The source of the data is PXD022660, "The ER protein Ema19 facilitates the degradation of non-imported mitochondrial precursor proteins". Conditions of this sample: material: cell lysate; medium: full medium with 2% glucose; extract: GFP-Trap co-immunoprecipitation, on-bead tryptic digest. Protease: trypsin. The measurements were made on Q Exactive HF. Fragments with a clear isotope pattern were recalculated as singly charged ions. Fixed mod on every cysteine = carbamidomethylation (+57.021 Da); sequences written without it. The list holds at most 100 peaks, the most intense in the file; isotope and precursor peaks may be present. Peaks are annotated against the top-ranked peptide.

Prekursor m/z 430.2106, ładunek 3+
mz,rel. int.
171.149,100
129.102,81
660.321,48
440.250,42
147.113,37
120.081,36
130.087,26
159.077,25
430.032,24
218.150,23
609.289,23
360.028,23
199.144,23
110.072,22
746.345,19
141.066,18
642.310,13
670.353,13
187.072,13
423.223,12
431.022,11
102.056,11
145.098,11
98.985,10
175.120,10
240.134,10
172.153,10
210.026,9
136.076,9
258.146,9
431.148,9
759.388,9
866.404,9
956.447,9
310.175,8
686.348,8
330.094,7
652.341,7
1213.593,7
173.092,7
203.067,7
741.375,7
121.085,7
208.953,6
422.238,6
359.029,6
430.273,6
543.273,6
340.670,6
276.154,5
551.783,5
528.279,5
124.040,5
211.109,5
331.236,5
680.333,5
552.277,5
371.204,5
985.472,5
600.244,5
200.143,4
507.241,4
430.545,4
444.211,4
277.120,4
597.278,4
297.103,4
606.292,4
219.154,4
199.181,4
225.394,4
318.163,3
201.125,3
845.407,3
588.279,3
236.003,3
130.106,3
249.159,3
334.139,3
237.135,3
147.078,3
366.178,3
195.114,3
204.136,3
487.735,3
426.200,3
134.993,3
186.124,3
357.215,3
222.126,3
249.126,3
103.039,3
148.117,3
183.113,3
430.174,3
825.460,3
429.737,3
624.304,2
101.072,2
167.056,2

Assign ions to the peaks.
147.113	y1+ +K
276.154	y2+ +E
423.223	y3+ +F
552.277	y4+ +E
609.289	y5+ +G
746.345	y6+ +H
845.407	y7+ +V
487.735	y8++ +E
551.783	y9++ +K
187.072	b2+ +GE
444.211	b4+ +KE
543.273	b5+ +V
680.333	b6+ +H
340.670	b6++
866.404	b8+ +GE
507.241	b9++ +F
129.102	y1-H2O+
130.087	y1-NH3+
258.146	y2-H2O+
956.447	y8-H2O+
1213.593	y10-H2O+
426.200	b4-H2O+
159.077	a2+
652.341	a6+
334.139	int GEF
357.215	int KEV
366.178	int EVH
102.056	immonium E
110.072	immonium H
120.081	immonium F
121.085	immonium F isotope
130.106	y1-H2O+ isotope
148.117	y1+ isotope

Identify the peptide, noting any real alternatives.
GEKEVHGEFEK, 99%

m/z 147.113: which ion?
At m/z 147.113 the ion is y1+, which denotes the last residue (K), charge 1+.

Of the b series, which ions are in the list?
b2, b4, b5, b6, b8 and b9.

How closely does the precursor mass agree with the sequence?
Error in ppm: +0.3 (calculated m/z 430.2105).

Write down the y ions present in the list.
y1, y2, y3, y4, y5, y6, y7, y8 and y9.